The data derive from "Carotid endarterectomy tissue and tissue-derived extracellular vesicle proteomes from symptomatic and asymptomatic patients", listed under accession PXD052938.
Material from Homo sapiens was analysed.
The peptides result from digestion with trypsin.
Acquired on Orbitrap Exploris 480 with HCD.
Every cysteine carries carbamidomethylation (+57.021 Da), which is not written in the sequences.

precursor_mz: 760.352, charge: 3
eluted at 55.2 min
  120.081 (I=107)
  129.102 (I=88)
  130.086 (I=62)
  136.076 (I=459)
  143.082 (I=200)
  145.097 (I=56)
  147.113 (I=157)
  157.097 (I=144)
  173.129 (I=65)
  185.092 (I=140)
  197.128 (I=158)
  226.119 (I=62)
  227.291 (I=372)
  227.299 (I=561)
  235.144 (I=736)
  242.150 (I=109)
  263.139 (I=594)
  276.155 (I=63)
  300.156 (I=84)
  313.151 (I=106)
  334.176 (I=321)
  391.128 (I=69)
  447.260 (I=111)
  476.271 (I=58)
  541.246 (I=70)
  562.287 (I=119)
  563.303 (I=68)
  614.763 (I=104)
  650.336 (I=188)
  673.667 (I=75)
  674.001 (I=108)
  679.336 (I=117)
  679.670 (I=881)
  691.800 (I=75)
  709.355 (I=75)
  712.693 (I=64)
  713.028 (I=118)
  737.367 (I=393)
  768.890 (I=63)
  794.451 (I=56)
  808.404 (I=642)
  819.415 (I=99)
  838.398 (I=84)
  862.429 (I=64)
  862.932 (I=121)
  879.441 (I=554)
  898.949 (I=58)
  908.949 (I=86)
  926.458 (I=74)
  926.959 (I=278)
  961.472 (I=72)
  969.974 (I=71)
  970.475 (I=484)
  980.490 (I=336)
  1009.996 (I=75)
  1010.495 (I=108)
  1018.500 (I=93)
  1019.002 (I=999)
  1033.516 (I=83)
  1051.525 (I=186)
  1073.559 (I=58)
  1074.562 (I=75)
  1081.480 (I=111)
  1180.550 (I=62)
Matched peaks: 147.113 [y1 +K], 276.155 [y2 +E], 476.271 [y4 +SL], 563.303 [y5 +S], 650.336 [y6 +S], 737.367 [y7 +S], 808.404 [y8 +A], 879.441 [y9 +A], 980.490 [y10 +T], 1051.525 [y11 +A], 263.139 [b2 +YV], 334.176 [b3 +A], 447.260 [b4 +L], 562.287 [b5 +D], 709.355 [b6 +F], 838.398 [b7 +E], 1081.480 [b9 +NE], 129.102 [y1-H2O], 130.086 [y1-NH3], 1033.516 [y11-H2O], 1180.550 [y12-H2O], 235.144 [a2], 143.082 [internal-AA], 300.156 [internal-ALD], 391.128 [internal-NEM[Oxidation]], 120.081 [imm. F], 136.076 [imm. Y]
Proposed sequence: YVALDFENEM[Oxidation]ATAASSSSLEK
Confidence: very high
Other candidates: none close
Molecular formula: C97H151N23O38S
Bonds covered: 17 of 20
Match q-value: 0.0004
Observed mass: 2278.034 Da
Peptide ends: one end was not made by the enzyme